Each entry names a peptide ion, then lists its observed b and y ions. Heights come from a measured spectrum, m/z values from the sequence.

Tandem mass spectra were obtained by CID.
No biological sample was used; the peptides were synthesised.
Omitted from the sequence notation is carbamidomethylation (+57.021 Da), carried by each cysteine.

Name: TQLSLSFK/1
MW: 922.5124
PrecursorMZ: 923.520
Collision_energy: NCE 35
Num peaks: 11
294.181 11 y2
343.198 13 b3
381.213 68 y3
430.230 11 b4
494.297 43 y4
543.314 9 b5
581.329 83 y5
630.346 16 b6
694.413 100 y6
777.414 16 b7
822.472 6 y7

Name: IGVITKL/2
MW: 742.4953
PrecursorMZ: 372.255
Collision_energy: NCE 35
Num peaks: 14
132.102 13 y1
171.113 34 b2
260.197 7 y2
270.181 39 b3
287.202 30 y5(2+)
306.708 12 b6(2+)
315.713 3 y6(2+)
361.245 39 y3
383.265 11 b4
474.329 100 y4
484.313 7 b5
573.397 70 y5
612.408 29 b6
630.419 74 y6

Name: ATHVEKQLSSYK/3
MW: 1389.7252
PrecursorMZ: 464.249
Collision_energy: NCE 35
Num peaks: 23
147.113 6 y1
173.092 6 b2
242.624 3 y4(2+)
310.151 28 b3
333.682 22 b6(2+)
363.195 22 y6(2+)
397.208 28 y3
409.219 19 b4
427.243 22 y7(2+)
454.253 100 b8(2+)
484.240 44 y4
491.764 19 y8(2+)
497.769 6 b9(2+)
538.262 25 b5
541.298 91 y9(2+)
597.324 38 y5
609.828 94 y10(2+)
622.817 25 b11(2+)
660.351 6 y11(2+)
666.357 34 b6
725.383 12 y6
794.416 6 b7
853.478 3 y7

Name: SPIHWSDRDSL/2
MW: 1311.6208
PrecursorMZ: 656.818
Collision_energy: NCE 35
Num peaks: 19
219.134 1 y2
298.176 6 b3
435.235 21 b4
439.704 1 y7(2+)
490.262 24 y4
508.233 100 y8(2+)
547.754 28 b9(2+)
564.775 30 y9(2+)
591.270 33 b10(2+)
605.289 11 y5
613.302 21 y10(2+)
621.314 23 b5
692.321 55 y6
708.346 3 b6
823.373 8 b7
878.400 80 y7
1015.459 48 y8
1094.501 1 b9
1128.543 6 y9

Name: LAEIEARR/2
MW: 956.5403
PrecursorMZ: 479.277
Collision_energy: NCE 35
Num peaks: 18
175.119 53 y1
185.128 33 b2
266.154 4 y4(2+)
314.171 49 b3
322.696 100 y5(2+)
331.220 7 y2
387.217 42 y6(2+)
392.222 7 b7(2+)
402.257 67 y3
422.735 67 y7(2+)
427.255 24 b4
531.300 31 y4
556.298 18 b5
627.335 38 b6
644.384 18 y5
773.426 13 y6
783.436 49 b7
844.464 2 y7

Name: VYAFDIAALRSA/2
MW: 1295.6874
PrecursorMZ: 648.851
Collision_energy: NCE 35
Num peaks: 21
263.139 8 b2
333.188 15 y3
334.176 8 b3
446.272 11 y4
481.245 3 b4
482.267 1 y9(2+)
517.309 17 y5
560.811 100 b10(2+)
588.346 19 y6
596.271 11 b5
599.317 1 y11(2+)
604.327 13 b11(2+)
701.430 7 y7
709.356 11 b6
780.393 10 b7
816.457 11 y8
851.430 9 b8
963.526 9 y9
964.514 18 b9
1034.563 17 y10
1120.615 21 b10

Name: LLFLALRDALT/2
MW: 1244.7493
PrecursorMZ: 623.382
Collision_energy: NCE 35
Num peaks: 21
227.175 2 b2
233.150 3 y2
374.244 3 b3
419.214 1 y4
471.792 2 b8(2+)
487.328 2 b4
507.311 36 b9(2+)
510.298 6 y9(2+)
558.365 7 b5
563.853 100 b10(2+)
566.840 7 y10(2+)
575.315 6 y5
671.449 4 b6
688.399 5 y6
759.436 4 y7
827.550 6 b7
872.520 3 y8
942.577 2 b8
1013.614 36 b9
1019.588 3 y9
1126.698 8 b10

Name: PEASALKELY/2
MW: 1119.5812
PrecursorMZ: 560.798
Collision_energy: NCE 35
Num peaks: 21
182.081 23 y1
227.103 47 b2
295.165 16 y2
298.140 40 b3
349.198 2 b7(2+)
385.172 10 b4
413.719 17 b8(2+)
424.208 4 y3
447.750 5 y8(2+)
456.209 59 b5
470.261 80 b9(2+)
552.303 39 y4
569.293 49 b6
665.387 31 y5
697.388 19 b7
736.424 20 y6
823.456 37 y7
826.430 27 b8
894.493 100 y8
939.515 70 b9
1023.536 14 y9

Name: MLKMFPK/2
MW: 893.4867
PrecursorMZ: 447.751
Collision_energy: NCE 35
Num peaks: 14
147.113 5 y1
244.166 15 y2
245.132 19 b2
325.688 16 y5(2+)
373.227 6 b3
374.698 2 b6(2+)
382.230 19 y6(2+)
391.234 12 y3
504.267 9 b4
522.274 35 y4
650.369 100 y5
651.336 58 b5
748.388 16 b6
763.453 29 y6

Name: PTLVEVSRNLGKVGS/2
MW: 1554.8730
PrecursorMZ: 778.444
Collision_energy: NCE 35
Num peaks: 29
312.192 3 b3
390.235 3 y4
411.260 5 b4
441.756 1 b8(2+)
447.256 6 y5
498.777 3 b9(2+)
540.303 6 b5
555.319 3 b10(2+)
560.340 3 y6
573.317 1 y11(2+)
583.830 2 b11(2+)
622.852 3 y12(2+)
639.371 15 b6
647.878 47 b12(2+)
674.383 7 y7
679.394 11 y13(2+)
697.412 100 b13(2+)
726.403 51 b7
729.917 3 y14(2+)
830.484 4 y8
882.504 6 b8
917.516 11 y9
996.547 6 b9
1016.585 9 y10
1109.631 21 b10
1145.627 11 y11
1166.653 18 b11
1244.696 3 y12
1294.748 3 b12

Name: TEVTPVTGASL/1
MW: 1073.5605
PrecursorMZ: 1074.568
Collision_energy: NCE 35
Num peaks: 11
431.214 3 b4
448.240 8 y5
528.266 4 b5
627.335 22 b6
644.361 100 y7
728.383 14 b7
745.409 34 y8
785.404 9 b8
844.477 9 y9
856.441 75 b9
943.473 45 b10